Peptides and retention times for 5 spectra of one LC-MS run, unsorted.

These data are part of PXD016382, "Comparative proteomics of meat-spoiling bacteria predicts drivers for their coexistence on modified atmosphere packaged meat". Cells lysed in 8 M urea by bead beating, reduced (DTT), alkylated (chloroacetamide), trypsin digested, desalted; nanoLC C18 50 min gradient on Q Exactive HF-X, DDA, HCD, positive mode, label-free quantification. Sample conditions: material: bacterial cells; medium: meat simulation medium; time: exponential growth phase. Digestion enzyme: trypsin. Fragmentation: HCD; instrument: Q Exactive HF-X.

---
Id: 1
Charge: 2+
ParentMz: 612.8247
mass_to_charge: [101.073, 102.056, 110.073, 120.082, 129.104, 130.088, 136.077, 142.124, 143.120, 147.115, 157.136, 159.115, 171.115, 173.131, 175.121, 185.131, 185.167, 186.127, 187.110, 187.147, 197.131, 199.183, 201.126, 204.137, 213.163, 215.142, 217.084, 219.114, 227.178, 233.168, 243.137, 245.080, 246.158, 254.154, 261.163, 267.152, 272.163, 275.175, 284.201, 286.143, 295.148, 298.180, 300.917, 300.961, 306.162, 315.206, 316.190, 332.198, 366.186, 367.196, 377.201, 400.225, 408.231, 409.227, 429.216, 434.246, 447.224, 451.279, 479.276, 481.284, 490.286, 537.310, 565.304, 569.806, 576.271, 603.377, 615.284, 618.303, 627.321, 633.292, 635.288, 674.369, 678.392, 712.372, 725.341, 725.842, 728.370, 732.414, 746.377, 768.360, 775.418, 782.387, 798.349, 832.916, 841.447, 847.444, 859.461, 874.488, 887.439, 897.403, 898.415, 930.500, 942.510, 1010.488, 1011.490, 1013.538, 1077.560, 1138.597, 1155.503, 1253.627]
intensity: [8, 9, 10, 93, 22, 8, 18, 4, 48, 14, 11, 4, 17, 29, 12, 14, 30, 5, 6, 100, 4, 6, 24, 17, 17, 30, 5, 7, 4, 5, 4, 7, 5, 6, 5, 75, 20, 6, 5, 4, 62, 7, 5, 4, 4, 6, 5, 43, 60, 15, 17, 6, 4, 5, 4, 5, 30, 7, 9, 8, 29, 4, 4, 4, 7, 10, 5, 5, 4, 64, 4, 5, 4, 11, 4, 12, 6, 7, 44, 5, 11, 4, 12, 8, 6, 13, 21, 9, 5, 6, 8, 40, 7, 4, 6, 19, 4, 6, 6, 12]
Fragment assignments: imm(E) 102.056 | imm(F) 120.082 | y1-H2O 129.104 | y1-NH3 130.088 | int(LG-CO) 143.120 | y1 147.115 | int(AL-CO) 157.136 | int(LG) 171.115 | int(AL) 185.131 | y2-H2O 186.127 | y2-NH3 187.110 | int(LL-CO) 199.183 | y2 204.137 | int(EN(deam)-CO) 217.084 | int(FA) 219.114 | int(LL) 227.178 | int(EN(deam)) 245.080 | a2 267.152 | y3 275.175 | int(LLG) 284.201 | b2 295.148 | y4 332.198 | b3 366.186 | y5 447.224 | a4 451.279 | b4 479.276 | y6 576.271 | y7-H2O 615.284 | y7 633.292 | y8-H2O 728.370 | y8 746.377 | y9-H2O 841.447 | y9 859.461 | y10 930.500
Leading candidate: FFALLGEN(deam)GAGK (very strong, 99%)
Eluted at 55.0 min

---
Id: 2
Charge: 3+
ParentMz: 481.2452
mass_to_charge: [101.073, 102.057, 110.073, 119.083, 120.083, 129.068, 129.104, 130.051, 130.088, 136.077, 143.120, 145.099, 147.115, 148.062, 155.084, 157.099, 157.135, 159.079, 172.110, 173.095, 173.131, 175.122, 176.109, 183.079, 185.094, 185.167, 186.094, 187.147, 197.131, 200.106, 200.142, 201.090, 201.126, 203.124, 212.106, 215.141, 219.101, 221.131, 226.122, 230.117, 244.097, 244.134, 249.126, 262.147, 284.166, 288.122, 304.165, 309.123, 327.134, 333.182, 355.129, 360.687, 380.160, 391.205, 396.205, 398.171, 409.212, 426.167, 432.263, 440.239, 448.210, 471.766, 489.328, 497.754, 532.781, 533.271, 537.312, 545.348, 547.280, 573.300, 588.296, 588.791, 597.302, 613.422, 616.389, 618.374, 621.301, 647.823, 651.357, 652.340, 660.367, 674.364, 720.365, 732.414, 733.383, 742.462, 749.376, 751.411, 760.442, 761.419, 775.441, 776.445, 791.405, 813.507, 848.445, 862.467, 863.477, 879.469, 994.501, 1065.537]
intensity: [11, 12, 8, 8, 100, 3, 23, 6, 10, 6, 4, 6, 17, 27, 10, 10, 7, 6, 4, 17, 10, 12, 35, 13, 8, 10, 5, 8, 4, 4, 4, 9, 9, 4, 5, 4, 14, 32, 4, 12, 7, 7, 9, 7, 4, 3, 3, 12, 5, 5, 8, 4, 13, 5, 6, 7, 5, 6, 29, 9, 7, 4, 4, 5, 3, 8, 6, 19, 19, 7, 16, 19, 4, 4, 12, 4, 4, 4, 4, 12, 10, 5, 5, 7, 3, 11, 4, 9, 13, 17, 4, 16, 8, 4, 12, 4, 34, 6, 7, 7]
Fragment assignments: imm(Q) 101.073 | imm(F) 120.083 | y1-H2O 129.104 | y1-NH3 130.088 | y1 147.115 | a2 221.131 | int(ADG) 244.097 | y2-H2O 244.134 | b2 249.126 | y2 262.147 | y3-H2O 391.205 | y3 409.212 | y8 2+ 440.239 | y9 2+ 497.754 | y10 2+ 533.271 | y4 537.312 | y11-H2O 2+ 588.296 | y11-NH3 2+ 588.791 | y11 2+ 597.302 | y12 2+ 647.823 | y5 652.340 | y6 751.411 | y8 879.469 | y9 994.501 | y10 1065.537
Leading candidate: FTQADGAVDKFN(deam)K (very strong, 99%)
Eluted at 35.6 min

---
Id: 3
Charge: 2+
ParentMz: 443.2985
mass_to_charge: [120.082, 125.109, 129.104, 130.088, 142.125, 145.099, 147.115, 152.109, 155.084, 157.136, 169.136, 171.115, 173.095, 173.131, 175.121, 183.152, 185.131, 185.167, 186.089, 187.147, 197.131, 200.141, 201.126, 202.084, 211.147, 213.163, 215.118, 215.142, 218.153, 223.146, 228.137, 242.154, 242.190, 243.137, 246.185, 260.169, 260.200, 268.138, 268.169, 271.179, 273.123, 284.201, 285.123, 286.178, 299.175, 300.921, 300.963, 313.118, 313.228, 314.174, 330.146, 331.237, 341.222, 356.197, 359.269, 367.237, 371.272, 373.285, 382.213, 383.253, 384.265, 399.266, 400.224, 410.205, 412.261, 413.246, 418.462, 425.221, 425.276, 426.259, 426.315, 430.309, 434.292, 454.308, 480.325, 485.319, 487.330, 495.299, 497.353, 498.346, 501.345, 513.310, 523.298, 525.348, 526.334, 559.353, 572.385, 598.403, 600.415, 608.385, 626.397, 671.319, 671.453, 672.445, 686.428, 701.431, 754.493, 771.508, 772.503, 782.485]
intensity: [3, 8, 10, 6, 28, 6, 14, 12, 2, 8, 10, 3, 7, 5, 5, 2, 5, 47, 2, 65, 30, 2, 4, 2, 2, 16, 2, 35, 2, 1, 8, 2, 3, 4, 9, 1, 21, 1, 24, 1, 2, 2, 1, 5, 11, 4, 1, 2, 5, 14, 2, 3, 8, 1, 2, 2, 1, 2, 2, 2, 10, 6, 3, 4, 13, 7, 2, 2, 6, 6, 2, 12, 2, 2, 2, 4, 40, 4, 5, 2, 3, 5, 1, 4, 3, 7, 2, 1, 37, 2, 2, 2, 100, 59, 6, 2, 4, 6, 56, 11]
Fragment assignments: y1-H2O 129.104 | y1-NH3 130.088 | y1 147.115 | a2 187.147 | b2-H2O 197.131 | b2 215.142 | int(VAA) 242.154 | y2-H2O 242.190 | y2 260.200 | int(GIL) 284.201 | int(VAAG) 299.175 | b4-H2O 367.237 | y3 373.285 | y4 430.309 | precursor-H2O 2+ 434.292 | b6-H2O 495.299 | y5 501.345 | b6 513.310 | y6 572.385 | a7 598.403 | b7-H2O 608.385 | b7 626.397 | y7 671.453 | y8-H2O 754.493 | y8 772.503
Leading candidate: ITVAAGILK (very strong, 99%)
Eluted at 51.1 min

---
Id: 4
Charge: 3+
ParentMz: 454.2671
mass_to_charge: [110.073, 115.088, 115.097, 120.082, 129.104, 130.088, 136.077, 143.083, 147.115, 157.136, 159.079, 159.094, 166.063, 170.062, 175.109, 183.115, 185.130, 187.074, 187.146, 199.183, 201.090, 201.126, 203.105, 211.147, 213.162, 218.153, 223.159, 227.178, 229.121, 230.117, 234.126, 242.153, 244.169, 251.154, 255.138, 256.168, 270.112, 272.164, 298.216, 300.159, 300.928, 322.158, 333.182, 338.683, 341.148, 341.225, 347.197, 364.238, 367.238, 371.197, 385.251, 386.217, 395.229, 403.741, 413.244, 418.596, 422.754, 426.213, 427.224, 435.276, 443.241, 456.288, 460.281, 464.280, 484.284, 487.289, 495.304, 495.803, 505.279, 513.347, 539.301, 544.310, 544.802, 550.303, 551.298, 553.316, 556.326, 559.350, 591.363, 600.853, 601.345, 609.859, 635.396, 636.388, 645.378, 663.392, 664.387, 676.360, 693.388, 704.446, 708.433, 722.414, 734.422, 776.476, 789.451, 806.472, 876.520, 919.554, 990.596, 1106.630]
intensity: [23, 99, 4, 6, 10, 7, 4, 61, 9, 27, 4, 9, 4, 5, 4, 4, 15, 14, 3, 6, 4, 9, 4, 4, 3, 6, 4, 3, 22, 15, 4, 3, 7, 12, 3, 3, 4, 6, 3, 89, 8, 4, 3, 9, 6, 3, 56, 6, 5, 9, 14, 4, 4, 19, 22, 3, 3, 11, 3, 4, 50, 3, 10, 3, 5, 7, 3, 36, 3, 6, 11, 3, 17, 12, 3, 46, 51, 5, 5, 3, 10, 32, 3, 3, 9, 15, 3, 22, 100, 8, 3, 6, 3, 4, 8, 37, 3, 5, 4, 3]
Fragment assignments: imm(H) 110.073 | a2 115.088 | b2 143.083 | int(AL-CO) 157.136 | int(DA-CO) 159.079 | int(AL) 185.130 | int(DA) 187.074 | int(LI-CO) 199.183 | int(LD-CO) 201.126 | int(IH-CO) 223.159 | int(LI) 227.178 | int(LD) 229.121 | y2 230.117 | int(IH) 251.154 | b3 256.168 | int(ALI) 298.216 | int(ALD) 300.159 | y6-NH3 2+ 338.683 | y6 2+ 347.197 | int(LIH) 364.238 | b4 371.197 | y3 386.217 | y7-NH3 2+ 395.229 | y7 2+ 403.741 | int(LDAL) 413.244 | y4-NH3 426.213 | int(ALIH) 435.276 | y4 443.241 | y8 2+ 460.281 | int(HIGR) 464.280 | y9-NH3 2+ 487.289 | y9 2+ 495.803 | y5-NH3 539.301 | y10-H2O 2+ 544.310 | y10-NH3 2+ 544.802 | y10 2+ 553.316 | y5 556.326 | y11-H2O 2+ 600.853 | y11-NH3 2+ 601.345 | y11 2+ 609.859 | y12 2+ 645.378 | y6-NH3 676.360 | y6 693.388 | y7-NH3 789.451 | y7 806.472 | y8 919.554 | y9 990.596
Leading candidate: AALDALIHIGRPN (very strong, 99%)
Eluted at 52.7 min

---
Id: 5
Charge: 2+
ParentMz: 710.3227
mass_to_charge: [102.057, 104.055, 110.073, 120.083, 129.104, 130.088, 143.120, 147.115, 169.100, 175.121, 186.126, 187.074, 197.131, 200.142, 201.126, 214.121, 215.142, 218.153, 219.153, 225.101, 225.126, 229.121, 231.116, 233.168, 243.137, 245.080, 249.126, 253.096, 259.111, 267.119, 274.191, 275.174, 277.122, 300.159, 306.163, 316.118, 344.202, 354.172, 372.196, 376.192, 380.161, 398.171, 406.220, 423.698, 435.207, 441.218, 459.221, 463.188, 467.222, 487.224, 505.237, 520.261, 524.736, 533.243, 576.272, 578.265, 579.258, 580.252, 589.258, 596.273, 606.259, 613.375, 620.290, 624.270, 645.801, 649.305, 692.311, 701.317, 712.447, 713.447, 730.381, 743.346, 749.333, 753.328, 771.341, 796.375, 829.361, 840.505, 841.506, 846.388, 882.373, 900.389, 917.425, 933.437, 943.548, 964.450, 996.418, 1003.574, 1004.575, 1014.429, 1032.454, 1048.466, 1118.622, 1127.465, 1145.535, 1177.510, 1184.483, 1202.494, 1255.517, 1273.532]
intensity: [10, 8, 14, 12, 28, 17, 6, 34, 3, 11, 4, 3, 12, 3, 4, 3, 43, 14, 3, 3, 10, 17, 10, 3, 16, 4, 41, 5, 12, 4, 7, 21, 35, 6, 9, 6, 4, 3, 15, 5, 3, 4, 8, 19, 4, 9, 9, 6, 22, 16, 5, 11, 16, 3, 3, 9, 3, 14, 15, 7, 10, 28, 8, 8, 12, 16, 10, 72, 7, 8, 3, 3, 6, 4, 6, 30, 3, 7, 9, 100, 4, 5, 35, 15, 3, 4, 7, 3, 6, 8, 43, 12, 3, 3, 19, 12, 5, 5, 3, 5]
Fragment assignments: a1 102.057 | imm(M) 104.055 | imm(H) 110.073 | imm(F) 120.083 | y1-H2O 129.104 | y1-NH3 130.088 | y1 147.115 | y2-H2O 200.142 | y2-NH3 201.126 | a2 215.142 | y2 218.153 | int(DH-CO) 225.101 | b2-H2O 225.126 | b2 243.137 | int(ED) 245.080 | int(FE-CO) 249.126 | int(DH) 253.096 | int(FE-H2O) 259.111 | y3 275.174 | int(FE) 277.122 | b3-H2O 354.172 | y4 406.220 | y8 2+ 467.222 | y5 520.261 | y9 2+ 524.736 | y10-H2O 2+ 580.252 | y10 2+ 589.258 | a5 596.273 | b5-H2O 606.259 | b5 624.270 | y11 2+ 645.801 | y6 649.305 | precursor-H2O 2+ 701.317 | a6 743.346 | b6-H2O 753.328 | b6 771.341 | y7 796.375 | b7-H2O 882.373 | b7 900.389 | y8 933.437 | b8-H2O 996.418 | b8 1014.429 | y9 1048.466 | b9-H2O 1127.465 | y10 1177.510 | b10-H2O 1184.483 | b10 1202.494 | b11-H2O 1255.517 | b11 1273.532
Leading candidate: ELEDHFENMGAK (very strong, 99%)
Eluted at 44.6 min